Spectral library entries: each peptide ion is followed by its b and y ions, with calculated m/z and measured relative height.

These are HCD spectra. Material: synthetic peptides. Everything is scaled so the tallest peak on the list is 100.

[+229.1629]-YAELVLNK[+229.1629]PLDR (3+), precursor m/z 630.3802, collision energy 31
858.0108/100% b11++
175.1190/80% y1
695.4290/52% b8++
593.3132/21% b3
706.3973/21% b4
500.2827/20% y4
748.9536/20% y11++
805.4657/19% b5
648.9137/18% y9++
393.2336/12% b1
542.8375/7% y7++
971.5836/7% y6
464.2707/6% b2
713.4350/6% y10++
918.5498/6% b6
1084.6676/6% y7
800.4974/5% b10++
429.2740/4% y5++
486.2954/4% y6++
403.2299/3% y3
1032.5928/3% b7
290.1459/2% y2
1183.7361/2% y8

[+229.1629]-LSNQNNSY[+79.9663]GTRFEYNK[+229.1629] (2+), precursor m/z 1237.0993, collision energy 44
343.2543/100% b1
430.2863/61% b2
376.2757/52% y1
544.3292/42% b3
653.3820/36% y3
490.3187/35% y2
672.3878/28% b4
786.4307/27% b5
929.4930/23% y5
782.4246/16% y4
900.4736/16% b6
987.5057/10% b7

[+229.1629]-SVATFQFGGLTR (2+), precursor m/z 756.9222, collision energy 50
317.2022/100% b1
175.1190/67% y1
487.3078/55% b3
416.2707/52% b2
588.3555/49% b4
276.1666/11% y2
735.4238/10% b5
503.2936/7% y5
863.4824/6% b6
650.3621/5% y6
446.2722/4% y4
389.2507/2% y3
778.4206/2% y7
925.4890/2% y8
1026.5367/1% y9
1097.5739/1% y10

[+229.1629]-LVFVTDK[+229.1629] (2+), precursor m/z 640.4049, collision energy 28
376.2757/100% y1
343.2543/68% b1
442.3227/63% b2
592.3503/34% y3
838.4872/32% y5
904.5341/31% b6
589.3911/26% b3
937.5556/25% y6
688.4595/22% b4
691.4188/21% y4
491.3027/10% y2
789.5072/6% b5

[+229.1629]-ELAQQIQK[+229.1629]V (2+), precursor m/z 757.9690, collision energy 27
699.4294/100% b8++
359.2128/35% b1
472.2969/29% b2
543.3340/29% b3
603.4027/29% y3
475.3441/24% y2
671.3926/24% b4
716.4868/24% y4
799.4511/24% b5
844.5453/18% y5
912.5352/18% b6
972.6039/18% y6
1043.6411/18% y7
1156.7251/18% y8
1040.5938/12% b7

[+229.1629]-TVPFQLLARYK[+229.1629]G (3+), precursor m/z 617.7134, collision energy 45
430.2863/100% b2
331.2179/69% b1
711.4269/29% y10++
674.4075/28% b4
802.4661/26% b5
596.3605/23% y3
433.2972/17% y2
1421.8467/12% y10
915.5501/7% b6
760.9612/6% y11++
823.4988/5% y5
1049.6669/5% y7
662.9006/4% y9++
936.5828/4% y6
1324.7938/4% y9
527.3391/3% b3
589.3664/3% y8++
752.4617/3% y4
1028.6342/2% b7
1177.7255/2% y8
1099.6713/1% b8

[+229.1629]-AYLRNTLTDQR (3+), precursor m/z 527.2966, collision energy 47
303.1775/100% y2
464.2707/32% b2
175.1190/30% y1
301.2073/23% b1
577.3547/12% b3
519.2521/7% y4
367.2315/5% b4++
474.7769/5% b6++
639.3562/5% b9++
424.2530/3% b5++
632.3362/3% y5
418.2045/2% y3
531.3189/2% b7++
581.8427/2% b8++
847.4268/2% y7
640.3413/1% y10++

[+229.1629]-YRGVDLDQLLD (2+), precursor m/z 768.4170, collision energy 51
410.7294/100% b5++
820.4515/58% b5
524.7849/46% b7++
1048.5625/37% b7
393.2336/19% b1
549.3347/10% b2
705.4245/8% b4
933.5355/8% b6
467.2714/7% b6++
606.3561/5% b3
247.1288/3% y2
1176.6211/2% b8
134.0448/1% y1

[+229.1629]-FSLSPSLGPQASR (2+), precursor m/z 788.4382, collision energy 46
464.2707/100% b2
377.2386/77% b1
664.3867/65% b4
175.1190/58% y1
577.3547/50% b3
848.4716/28% b6
615.3209/21% y6
912.4897/21% y9
558.2994/16% y5
262.1510/13% y2
333.1881/12% y3
999.5218/11% y10
728.4050/10% y7
1018.5771/10% b8
1199.6378/9% y12
815.4370/6% y8
1112.6058/6% y11
961.5556/5% b7
461.2467/4% y4
761.4395/3% b5

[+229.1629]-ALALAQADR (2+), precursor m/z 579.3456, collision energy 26
175.1190/100% y1
983.5723/78% b8
598.4125/32% b4
857.4839/27% y8
301.2073/26% b1
669.4497/25% b5
414.2914/20% b2
485.3285/20% b3
744.3999/19% y7
797.5082/19% b6
673.3628/12% y6
560.2787/10% y5
868.5453/10% b7
361.1830/3% y3
489.2416/3% y4
290.1459/2% y2

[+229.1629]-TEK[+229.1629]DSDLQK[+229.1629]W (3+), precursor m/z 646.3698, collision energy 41
567.8058/100% b6++
466.7763/56% b4++
1134.6042/45% b6
803.4977/33% y4
562.3550/31% y2
460.2605/28% b2
1005.5566/24% y6
690.4136/20% y3
688.3771/19% b8++
331.2179/14% b1
624.3478/13% b7++
932.5453/9% b4
1375.7469/9% b8
205.0972/7% y1
739.4244/7% y8++

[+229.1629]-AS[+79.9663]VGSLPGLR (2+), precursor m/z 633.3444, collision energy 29
442.2773/100% y4
175.1190/84% y1
798.4832/80% y8
699.4148/63% y7
301.2073/59% b1
468.2057/42% b2
555.3613/28% y5
642.3933/19% y6
1091.5699/15% b9
567.2741/11% b3
824.4117/11% b6
711.3276/8% b5
288.2030/5% y2
345.2245/4% y3

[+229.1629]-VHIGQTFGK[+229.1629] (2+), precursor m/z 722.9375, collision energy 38
466.2975/100% b2
329.2386/82% b1
866.4933/74% y6
580.3656/35% y3
376.2757/32% y1
579.3816/30% b3
433.2972/29% y2
979.5774/27% y7
681.4133/24% y4
1116.6364/22% y8
558.8218/13% y8++
636.4031/11% b4
764.4617/9% b5
809.4719/7% y5
865.5093/6% b6
1012.5778/4% b7

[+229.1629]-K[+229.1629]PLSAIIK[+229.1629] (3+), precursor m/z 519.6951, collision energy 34
294.2177/100% b1++
478.3207/85% b5++
489.3598/84% y2
534.8627/83% b6++
376.2757/61% y1
442.8021/60% b4++
587.4281/51% b1
970.6498/49% y7
399.2861/42% b3++
602.4438/32% y3
591.4047/31% b7++
760.5130/31% y5
673.4810/30% y4
485.8286/13% y7++
342.7441/9% b2++
1068.7181/9% b6
955.6341/8% b5
873.5970/5% y6